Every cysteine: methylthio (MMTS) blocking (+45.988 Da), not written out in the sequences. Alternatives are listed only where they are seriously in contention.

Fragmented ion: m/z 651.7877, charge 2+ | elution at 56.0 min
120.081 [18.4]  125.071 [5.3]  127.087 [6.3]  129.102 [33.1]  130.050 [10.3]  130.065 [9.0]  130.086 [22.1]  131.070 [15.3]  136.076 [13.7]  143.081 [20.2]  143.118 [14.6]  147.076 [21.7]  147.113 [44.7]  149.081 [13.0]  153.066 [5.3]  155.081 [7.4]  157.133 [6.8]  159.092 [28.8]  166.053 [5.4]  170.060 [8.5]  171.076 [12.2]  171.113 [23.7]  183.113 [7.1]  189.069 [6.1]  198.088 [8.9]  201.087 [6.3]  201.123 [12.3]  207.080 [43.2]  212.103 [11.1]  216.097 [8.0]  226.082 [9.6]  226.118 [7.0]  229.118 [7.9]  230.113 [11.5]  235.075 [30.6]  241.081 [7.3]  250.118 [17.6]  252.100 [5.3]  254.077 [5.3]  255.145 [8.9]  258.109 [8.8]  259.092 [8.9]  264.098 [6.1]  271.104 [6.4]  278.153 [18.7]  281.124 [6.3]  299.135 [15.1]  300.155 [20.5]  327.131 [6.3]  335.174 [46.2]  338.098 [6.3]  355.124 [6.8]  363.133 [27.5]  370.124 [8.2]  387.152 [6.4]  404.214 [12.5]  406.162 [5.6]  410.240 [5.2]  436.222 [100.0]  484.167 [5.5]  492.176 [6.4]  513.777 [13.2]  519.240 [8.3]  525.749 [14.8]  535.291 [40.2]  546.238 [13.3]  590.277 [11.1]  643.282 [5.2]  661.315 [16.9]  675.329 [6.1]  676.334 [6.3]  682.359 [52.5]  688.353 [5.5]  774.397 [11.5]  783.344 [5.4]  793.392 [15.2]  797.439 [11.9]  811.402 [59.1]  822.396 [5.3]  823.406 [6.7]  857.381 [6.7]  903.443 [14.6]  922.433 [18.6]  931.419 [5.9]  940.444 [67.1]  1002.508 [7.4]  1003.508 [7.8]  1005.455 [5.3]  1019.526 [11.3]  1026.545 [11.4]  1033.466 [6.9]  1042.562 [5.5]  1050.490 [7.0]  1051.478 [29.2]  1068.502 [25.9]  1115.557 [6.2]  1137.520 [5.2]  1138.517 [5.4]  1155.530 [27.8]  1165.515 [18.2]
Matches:
  M[Oxidation]SQEEFVTGMK (confidence 99%)
Modifications: oxidation on M1
Chemical formula: C54H87N13O20S2
Monoisotopic mass: 1301.5632 Da
Mass error: -1.8 ppm
Intensity explained: 59%
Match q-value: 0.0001
From protein: EF-hand domain-containing protein (AXG93_4491s1180, A0A176WQD5)
Protein positions: 386-396
Stretches of unproven order: none
Fragment ions:
436.222,y4
940.444,y8
811.402,y7
682.359,y6
335.174,y3
147.113,y1
207.080,a2
535.291,y5
129.102,y1-H2O
235.075,b2
1051.478,y9-NH3
1155.530,y10
363.133,b3
1068.502,y9
130.086,y1-NH3
278.153,y2
922.433,y8-H2O
120.081,imm F
793.392,y7-H2O
299.135,b3-CH4SO
525.749,y9-H2O++
201.123,internal-VT
171.076,b2-CH4SO
230.113,internal-QE-CO
259.092,internal-EE
198.088,internal-SQ-H2O
258.109,internal-QE
216.097,internal-SQ
241.081,internal-EE-H2O
183.113,internal-VT-H2O
1050.490,y9-H2O
387.152,internal-QEE
492.176,b4
189.069,internal-GM
406.162,internal-EEF
1138.517,y10-NH3
1137.520,y10-H2O
643.282,p-NH3++

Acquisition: The sample was taken from Marchantia polymorpha. Cleavage enzyme: trypsin. The mass spectrometer used was Orbitrap Exploris 480, with HCD as the fragmentation method.